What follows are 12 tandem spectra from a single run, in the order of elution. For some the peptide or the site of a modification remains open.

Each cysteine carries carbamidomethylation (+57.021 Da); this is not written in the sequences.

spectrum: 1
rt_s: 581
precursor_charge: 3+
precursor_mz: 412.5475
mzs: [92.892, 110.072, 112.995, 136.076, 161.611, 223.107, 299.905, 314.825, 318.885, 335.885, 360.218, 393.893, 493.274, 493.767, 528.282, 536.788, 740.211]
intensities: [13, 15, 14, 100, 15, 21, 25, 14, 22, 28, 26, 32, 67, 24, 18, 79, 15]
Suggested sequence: YSHEYRKPR [90%]
Modified residues: none | Molecular formula: C55H82N18O15 | Precursor mass error: -0.0 ppm | Bond coverage: 3 of 8
Fragment assignments:
immonium H	110.072
immonium Y	136.076
a2	223.107
y5 2+	360.218
y7 2+	493.274
y8-NH3 2+	528.282
y8 2+	536.788

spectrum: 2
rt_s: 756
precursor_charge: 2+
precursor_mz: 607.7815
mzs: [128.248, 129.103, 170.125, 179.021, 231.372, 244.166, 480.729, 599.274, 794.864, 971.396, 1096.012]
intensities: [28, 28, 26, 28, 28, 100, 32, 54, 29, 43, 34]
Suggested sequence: DFDRGENHPK [60%]
Fragment assignments:
y1-H2O	129.103
y2	244.166
precursor-NH3 2+	599.274
b8	971.396

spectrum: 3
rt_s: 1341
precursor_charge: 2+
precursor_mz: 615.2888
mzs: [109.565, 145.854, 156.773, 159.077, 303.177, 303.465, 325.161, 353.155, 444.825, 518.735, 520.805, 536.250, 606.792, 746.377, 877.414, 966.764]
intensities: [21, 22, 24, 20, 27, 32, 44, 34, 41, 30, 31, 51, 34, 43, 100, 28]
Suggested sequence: SAGHMNSLEAGR [90%]
Modified residues: none | Molecular formula: C48H80N18O18S | Precursor mass error: +1.0 ppm | Bond coverage: 4 of 11
Fragment assignments:
b2	159.077
y3	303.177
a4	325.161
b4	353.155
y10 2+	536.250
y7	746.377
y8	877.414

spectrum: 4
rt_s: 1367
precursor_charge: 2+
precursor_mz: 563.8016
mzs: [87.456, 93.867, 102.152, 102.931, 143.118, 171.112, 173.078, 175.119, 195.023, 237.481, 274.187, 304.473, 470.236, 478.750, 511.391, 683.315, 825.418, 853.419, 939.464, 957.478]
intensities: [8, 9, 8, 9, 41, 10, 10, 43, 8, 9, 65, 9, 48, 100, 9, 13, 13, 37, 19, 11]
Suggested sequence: GIPGNEREVR [90%]
Modified residues: none | Molecular formula: C46H79N17O16 | Precursor mass error: -0.4 ppm | Bond coverage: 3 of 9
Fragment assignments:
a2	143.118
b2	171.112
y1	175.119
y2	274.187
y8-NH3 2+	470.236
y8 2+	478.750
int(PGNERE)	683.315
a8	825.418
b8	853.419
y8-NH3	939.464

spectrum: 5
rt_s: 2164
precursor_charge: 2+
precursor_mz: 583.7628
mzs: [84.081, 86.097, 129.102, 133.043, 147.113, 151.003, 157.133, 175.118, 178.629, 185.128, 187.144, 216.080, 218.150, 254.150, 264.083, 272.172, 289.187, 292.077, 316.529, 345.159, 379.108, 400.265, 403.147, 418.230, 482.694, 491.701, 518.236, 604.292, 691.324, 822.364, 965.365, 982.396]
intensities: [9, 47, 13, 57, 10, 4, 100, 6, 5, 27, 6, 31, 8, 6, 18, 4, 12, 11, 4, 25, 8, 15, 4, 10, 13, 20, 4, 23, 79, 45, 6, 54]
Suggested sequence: AICMSGEEAAK [99%]
Modified residues: only the fixed ones | Molecular formula: C46H79N13O18S2 | Precursor mass error: +0.3 ppm | Bond coverage: 8 of 10
Fragment assignments:
immonium K-NH3	84.081
immonium L/I	86.097
y1-H2O	129.102
immonium C(cam)	133.043
y1	147.113
a2	157.133
b2	185.128
y2	218.150
int(CM-CO)	264.083
y3	289.187
int(CM)	292.077
b3	345.159
int(CMS)	379.108
int(SGEE)	403.147
y4	418.230
y9-H2O 2+	482.694
y9 2+	491.701
y6	604.292
y7	691.324
y8	822.364
y9-NH3	965.365
y9	982.396

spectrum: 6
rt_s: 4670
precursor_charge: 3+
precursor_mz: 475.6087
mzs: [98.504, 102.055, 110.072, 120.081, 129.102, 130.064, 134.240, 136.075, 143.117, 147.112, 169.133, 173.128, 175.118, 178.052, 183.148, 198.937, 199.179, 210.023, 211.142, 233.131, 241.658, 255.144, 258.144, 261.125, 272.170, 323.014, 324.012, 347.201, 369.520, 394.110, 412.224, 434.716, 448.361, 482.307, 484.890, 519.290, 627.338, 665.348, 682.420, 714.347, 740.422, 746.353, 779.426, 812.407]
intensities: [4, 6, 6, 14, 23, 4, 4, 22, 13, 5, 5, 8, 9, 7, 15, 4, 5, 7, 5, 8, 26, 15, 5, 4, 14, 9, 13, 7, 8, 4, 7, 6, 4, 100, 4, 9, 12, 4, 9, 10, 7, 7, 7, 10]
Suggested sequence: ETKGVEVSLPLPR [90%]
Modified residues: none | Molecular formula: C63H109N17O20 | Precursor mass error: +0.6 ppm | Bond coverage: 5 of 12
Fragment assignments:
a1	102.055
y1	175.118
int(LP-CO)	183.148
int(LP)	211.142
y4 2+	241.658
y2-NH3	255.144
b5 2+	258.144
y2	272.170
y4	482.307
y6	682.420
b8-H2O	812.407

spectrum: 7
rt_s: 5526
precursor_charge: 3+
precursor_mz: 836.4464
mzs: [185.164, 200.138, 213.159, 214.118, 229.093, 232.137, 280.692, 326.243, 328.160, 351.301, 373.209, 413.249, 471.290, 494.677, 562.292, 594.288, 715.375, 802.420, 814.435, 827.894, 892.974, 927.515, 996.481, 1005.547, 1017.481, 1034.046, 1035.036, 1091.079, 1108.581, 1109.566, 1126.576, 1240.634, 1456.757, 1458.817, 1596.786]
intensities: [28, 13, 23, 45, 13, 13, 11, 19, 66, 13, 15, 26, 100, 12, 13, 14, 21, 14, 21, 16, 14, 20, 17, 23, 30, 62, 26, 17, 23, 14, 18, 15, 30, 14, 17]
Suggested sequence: VNNIGPGAINTPINAEKFADPVQK [90%]
Modified residues: none | Molecular formula: C111H179N31O35 | Precursor mass error: -0.2 ppm | Bond coverage: 7 of 23
Fragment assignments:
b2	214.118
int(NN)	229.093
b3	328.160
y4	471.290
y16 2+	892.974
y19 2+	1005.547
y20 2+	1034.046
b22-NH3 2+	1108.581
y13	1456.757

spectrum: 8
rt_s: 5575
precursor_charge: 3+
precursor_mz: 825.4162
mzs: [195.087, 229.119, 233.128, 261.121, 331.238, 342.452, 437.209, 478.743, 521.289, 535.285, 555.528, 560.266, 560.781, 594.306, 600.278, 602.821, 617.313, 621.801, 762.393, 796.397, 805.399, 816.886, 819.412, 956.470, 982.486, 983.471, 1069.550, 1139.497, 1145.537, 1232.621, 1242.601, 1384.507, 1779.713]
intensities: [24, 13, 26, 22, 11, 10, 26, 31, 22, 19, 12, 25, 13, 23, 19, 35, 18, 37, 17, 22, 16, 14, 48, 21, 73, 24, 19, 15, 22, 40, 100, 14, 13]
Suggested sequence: HGIEYKLDIYPYYGSDASAAIK [99%]
Modified residues: none | Molecular formula: C115H168N26O35 | Precursor mass error: +4.1 ppm | Bond coverage: 11 of 21
Fragment assignments:
b2	195.087
int(LD)	229.119
int(YP-CO)	233.128
int(YP)	261.121
y3	331.238
b4	437.209
b8 2+	478.743
b9 2+	535.285
b5	600.278
y12 2+	621.801
y8	762.393
y9	819.412
b8	956.470
y10	982.486
b9	1069.550
y11	1145.537
b10	1232.621
y12	1242.601

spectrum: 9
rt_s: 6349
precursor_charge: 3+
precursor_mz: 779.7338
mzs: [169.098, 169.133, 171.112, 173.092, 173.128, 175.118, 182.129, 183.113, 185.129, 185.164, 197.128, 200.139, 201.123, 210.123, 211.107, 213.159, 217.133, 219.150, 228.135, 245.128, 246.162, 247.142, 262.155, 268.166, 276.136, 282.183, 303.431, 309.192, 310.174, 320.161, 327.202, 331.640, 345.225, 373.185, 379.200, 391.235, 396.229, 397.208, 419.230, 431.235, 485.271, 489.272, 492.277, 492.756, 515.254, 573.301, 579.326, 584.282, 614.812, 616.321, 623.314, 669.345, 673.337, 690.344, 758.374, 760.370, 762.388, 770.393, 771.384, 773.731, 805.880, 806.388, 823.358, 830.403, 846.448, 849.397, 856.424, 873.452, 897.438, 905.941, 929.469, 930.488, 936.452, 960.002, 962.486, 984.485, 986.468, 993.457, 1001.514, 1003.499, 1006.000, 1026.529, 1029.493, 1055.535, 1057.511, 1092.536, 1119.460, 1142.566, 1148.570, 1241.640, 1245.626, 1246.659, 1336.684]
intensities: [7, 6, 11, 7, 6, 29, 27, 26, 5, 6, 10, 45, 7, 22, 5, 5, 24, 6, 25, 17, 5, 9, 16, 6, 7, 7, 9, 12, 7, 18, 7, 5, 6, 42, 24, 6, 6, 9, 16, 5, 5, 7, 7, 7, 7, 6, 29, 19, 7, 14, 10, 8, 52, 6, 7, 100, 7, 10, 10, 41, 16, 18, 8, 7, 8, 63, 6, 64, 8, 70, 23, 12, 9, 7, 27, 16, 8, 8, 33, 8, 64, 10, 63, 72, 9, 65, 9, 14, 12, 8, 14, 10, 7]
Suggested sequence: QVVSLISSQIDADRMDYLQR [90%]
Modified residues: none | Molecular formula: C99H165N29O34S | Precursor mass error: +0.1 ppm | Bond coverage: 9 of 19
Fragment assignments:
y1	175.118
a2	200.139
b2-H2O	210.123
b2-NH3	211.107
b2	228.135
b3-H2O	309.192
b3-NH3	310.174
b3	327.202
b4-NH3	397.208
y4	579.326
y9 2+	584.282
precursor-H2O 3+	773.731
y13 2+	805.880
y13 2+ M+1	806.388
y14 2+	849.397
y15 2+	905.941
y16 2+	962.486
y17 2+	1006.000
y18 2+	1055.535

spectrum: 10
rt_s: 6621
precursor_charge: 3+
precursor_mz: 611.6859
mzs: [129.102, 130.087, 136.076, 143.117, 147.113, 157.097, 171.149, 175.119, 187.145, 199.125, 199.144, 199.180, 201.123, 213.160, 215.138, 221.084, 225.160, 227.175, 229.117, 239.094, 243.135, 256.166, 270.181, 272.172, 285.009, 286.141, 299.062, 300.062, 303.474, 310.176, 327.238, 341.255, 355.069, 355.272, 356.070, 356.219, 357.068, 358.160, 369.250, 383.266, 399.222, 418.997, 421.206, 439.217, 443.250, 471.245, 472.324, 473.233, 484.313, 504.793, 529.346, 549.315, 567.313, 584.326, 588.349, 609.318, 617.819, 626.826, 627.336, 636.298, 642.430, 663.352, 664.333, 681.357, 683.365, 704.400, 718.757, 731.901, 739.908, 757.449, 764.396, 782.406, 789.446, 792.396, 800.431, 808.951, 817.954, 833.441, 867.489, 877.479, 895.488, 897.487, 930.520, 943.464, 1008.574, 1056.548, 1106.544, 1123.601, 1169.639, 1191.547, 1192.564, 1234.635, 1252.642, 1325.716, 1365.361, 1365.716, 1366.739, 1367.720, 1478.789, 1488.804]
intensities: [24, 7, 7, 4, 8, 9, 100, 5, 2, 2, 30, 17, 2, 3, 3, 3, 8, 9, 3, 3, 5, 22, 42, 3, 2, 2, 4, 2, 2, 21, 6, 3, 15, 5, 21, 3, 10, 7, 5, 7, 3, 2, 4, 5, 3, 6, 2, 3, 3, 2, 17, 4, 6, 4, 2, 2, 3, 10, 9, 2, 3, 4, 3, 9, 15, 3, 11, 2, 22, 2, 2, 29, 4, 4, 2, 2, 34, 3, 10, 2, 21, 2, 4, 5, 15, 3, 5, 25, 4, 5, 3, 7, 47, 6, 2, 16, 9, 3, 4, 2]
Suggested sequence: VVGVLIEDLLTNKEYK [99%]
Modified residues: none | Molecular formula: C84H141N19O26 | Precursor mass error: +3.5 ppm | Bond coverage: 15 of 15
Fragment assignments:
y1-H2O	129.102
y1-NH3	130.087
immonium Y	136.076
y1	147.113
int(VG)	157.097
a2	171.149
int(LT-CO)	187.145
b2	199.144
int(LI-CO)	199.180
int(DL-CO)	201.123
int(VL)	213.160
int(LT)	215.138
int(LI)	227.175
int(DL)	229.117
int(IE)	243.135
b3	256.166
int(GVL)	270.181
y2	310.176
int(LIE)	356.219
int(IED)	358.160
int(VGVL)	369.250
int(GVLI)	383.266
y3-H2O	421.206
y3	439.217
int(DLLT)	443.250
int(LIED)	471.245
int(TNKE)	473.233
y8 2+	504.793
y4	567.313
y10-H2O 2+	617.819
y10 2+	626.826
y5-H2O	663.352
y5-NH3	664.333
y5	681.357
y11 2+	683.365
y12 2+	739.908
y6-H2O	764.396
y6	782.406
y13 2+	789.446
y14-H2O 2+	808.951
y14 2+	817.954
y15 2+	867.489
y7-H2O	877.479
y7	895.488
y8	1008.574
y9	1123.601
y10-H2O	1234.635
y10	1252.642
y11	1365.716

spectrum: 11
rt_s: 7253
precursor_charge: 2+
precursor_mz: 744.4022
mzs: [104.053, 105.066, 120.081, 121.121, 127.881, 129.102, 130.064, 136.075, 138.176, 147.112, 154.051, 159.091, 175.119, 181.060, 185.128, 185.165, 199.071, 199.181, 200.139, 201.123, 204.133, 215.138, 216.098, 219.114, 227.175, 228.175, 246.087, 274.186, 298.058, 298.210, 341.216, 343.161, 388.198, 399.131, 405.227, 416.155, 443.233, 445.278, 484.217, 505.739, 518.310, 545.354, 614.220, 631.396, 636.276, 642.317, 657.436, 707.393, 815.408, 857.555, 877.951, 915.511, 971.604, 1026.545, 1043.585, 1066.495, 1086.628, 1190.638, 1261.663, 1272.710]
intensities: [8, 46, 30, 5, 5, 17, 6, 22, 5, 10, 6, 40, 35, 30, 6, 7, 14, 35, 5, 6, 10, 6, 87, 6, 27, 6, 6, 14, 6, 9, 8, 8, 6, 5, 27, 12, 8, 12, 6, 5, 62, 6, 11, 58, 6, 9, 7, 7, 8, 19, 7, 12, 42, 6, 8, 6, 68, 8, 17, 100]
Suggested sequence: SQWDNLLILMVR [99%]
Modified residues: none | Molecular formula: C67H110N18O18S | Precursor mass error: -4.5 ppm | Bond coverage: 9 of 11
Fragment assignments:
immonium M	104.053
immonium W	159.091
y1	175.119
b2-NH3	199.071
int(LL-CO)	199.181
b2	216.098
int(LL)	227.175
y2	274.186
int(NLL)	341.216
int(DNL)	343.161
y3-NH3	388.198
y3	405.227
int(WDN)	416.155
y4	518.310
b5-NH3	614.220
y5	631.396
y7	857.555
y8	971.604
y9	1086.628
y10	1272.710

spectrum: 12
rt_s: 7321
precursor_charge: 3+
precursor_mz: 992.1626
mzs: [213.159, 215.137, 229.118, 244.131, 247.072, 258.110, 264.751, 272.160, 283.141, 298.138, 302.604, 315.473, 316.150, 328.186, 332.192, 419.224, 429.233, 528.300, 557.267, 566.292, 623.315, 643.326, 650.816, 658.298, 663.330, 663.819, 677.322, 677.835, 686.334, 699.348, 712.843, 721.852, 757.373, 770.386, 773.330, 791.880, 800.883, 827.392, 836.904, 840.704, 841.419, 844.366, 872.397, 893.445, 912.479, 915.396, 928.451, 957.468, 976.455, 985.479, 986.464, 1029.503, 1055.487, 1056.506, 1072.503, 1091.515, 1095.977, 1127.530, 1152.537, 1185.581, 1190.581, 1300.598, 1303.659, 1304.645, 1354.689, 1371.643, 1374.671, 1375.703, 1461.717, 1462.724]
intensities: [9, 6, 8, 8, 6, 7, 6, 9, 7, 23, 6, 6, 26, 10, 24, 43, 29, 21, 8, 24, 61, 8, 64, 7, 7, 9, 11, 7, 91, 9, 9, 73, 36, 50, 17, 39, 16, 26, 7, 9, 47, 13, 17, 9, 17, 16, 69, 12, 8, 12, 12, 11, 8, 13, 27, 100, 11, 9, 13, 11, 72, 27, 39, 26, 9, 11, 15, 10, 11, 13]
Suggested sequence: DTVLVDKDADLDAAASAIVYSAFGFSGQK [99%]
Modified residues: none | Molecular formula: C132H204N32O46 | Precursor mass error: +1.8 ppm | Bond coverage: 21 of 28
Fragment assignments:
int(VL)	213.159
int(DL)	229.118
int(DK)	244.131
int(DAA)	258.110
int(SAI)	272.160
b3-H2O	298.138
b3	316.150
int(LVD)	328.186
y3	332.192
y4	419.224
b4	429.233
b5	528.300
y5	566.292
y6	623.315
b6	643.326
b12 2+	650.816
b13-H2O 2+	677.322
b13 2+	686.334
b14-H2O 2+	712.843
b14 2+	721.852
b15 2+	757.373
y7	770.386
b16-H2O 2+	791.880
b16 2+	800.883
b17-H2O 2+	827.392
y8	841.419
y9	928.451
b10-NH3	1055.487
b10	1072.503
y10	1091.515
b11	1185.581
y11	1190.581
y12	1303.659
b13	1371.643
y14	1461.717
y14 M+1	1462.724

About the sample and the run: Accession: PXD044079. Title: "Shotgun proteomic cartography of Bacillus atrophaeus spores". Biological source: Bacillus atrophaeus ATCC 9372. Recorded for this sample: strain: ATCC 9372; material: spores; extract: SDS-PAGE single band, trypsin digest. The digesting enzyme was trypsin. Acquisition was done on Q Exactive HF.